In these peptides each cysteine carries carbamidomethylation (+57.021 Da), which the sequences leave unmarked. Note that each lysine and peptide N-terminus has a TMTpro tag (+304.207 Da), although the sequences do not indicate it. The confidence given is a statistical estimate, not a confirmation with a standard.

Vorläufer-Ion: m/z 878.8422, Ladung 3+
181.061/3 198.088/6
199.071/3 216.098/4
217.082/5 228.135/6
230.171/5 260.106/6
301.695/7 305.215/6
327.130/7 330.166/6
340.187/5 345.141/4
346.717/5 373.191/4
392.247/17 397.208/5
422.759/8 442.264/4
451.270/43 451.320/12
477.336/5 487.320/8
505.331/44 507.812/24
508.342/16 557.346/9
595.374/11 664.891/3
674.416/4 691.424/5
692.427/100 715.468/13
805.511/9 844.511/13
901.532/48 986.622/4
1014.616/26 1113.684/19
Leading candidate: SIPLEGLVQSELMQLPSGK
Assignment confidence: almost certain
Formula: C105[13C]14H202N24[15N]4O35S | Error: +3.4 ppm | Explained intensity: 79% | Order not shown by the fragments: P3-L4, Q9-Q14
Assigned peaks: 451.320 = y1 +K; 508.342 = y2 +G; 595.374 = y3 +S; 692.427 = y4 +P; 346.717 = y4++; 805.511 = y5 +L; 392.247 = b1 +S; 505.331 = b2 +I; 715.468 = b4 +PL; 844.511 = b5 +E; 901.532 = b6 +G; 1014.616 = b7 +L; 1113.684 = b8 +V; 674.416 = y4-H2O; 487.320 = b2-H2O; 477.336 = a2; 986.622 = a7; 198.088 = internal QS-H2O; 199.071 = internal SE-H2O; 216.098 = internal QS; 217.082 = internal SE; 228.135 = internal VQ; 260.106 = internal MQ; 327.130 = internal QSE-H2O; 330.166 = internal SEL; 340.187 = internal PLE; 345.141 = internal QSE; 373.191 = internal LMQ; 397.208 = internal PLEG; 305.215 = intact tag

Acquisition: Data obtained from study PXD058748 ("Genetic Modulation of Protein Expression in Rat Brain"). Species of origin: Rattus norvegicus. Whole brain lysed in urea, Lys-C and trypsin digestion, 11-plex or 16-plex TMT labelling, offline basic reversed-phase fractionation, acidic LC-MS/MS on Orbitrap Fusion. Recorded for this sample: material: whole brain. Digestion protease: trypsin. Instrument used: Orbitrap Fusion. Fragmentation used: HCD.